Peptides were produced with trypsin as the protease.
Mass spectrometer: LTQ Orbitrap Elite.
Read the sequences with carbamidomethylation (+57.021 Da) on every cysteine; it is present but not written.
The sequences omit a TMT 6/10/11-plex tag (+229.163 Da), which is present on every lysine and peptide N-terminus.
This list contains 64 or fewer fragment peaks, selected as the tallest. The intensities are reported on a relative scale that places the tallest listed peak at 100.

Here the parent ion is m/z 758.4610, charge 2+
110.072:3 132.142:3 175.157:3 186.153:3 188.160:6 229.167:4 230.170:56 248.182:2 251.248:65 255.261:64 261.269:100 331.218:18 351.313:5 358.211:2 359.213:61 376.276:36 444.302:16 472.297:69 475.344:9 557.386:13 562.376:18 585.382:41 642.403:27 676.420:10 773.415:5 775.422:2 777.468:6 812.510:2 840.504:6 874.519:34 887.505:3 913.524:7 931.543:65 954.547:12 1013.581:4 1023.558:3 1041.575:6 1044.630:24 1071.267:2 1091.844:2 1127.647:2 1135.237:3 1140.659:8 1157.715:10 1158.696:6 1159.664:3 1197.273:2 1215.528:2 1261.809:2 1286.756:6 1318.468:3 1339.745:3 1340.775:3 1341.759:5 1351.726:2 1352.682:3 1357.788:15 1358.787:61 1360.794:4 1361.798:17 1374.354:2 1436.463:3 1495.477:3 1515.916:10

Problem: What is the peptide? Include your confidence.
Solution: ELIGPTNSVK
Estimated confidence: very high, 99%

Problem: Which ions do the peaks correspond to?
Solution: 376.276 (y1), 475.344 (y2), 562.376 (y3), 676.420 (y4), 777.468 (y5), 874.519 (y6), 931.543 (y7), 1044.630 (y8), 1157.715 (y9), 359.213 (b1), 472.297 (b2), 585.382 (b3), 642.403 (b4), 840.504 (b6), 954.547 (b7), 1041.575 (b8), 913.524 (y7-H2O), 331.218 (a1), 444.302 (a2), 557.386 (a3), 812.510 (a6), 1013.581 (a8), 1515.916 (parent), 230.170 (tag ion)

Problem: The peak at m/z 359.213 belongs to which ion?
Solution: The ion at m/z 359.213 is b1, corresponding to the first residue (E), charge 1+.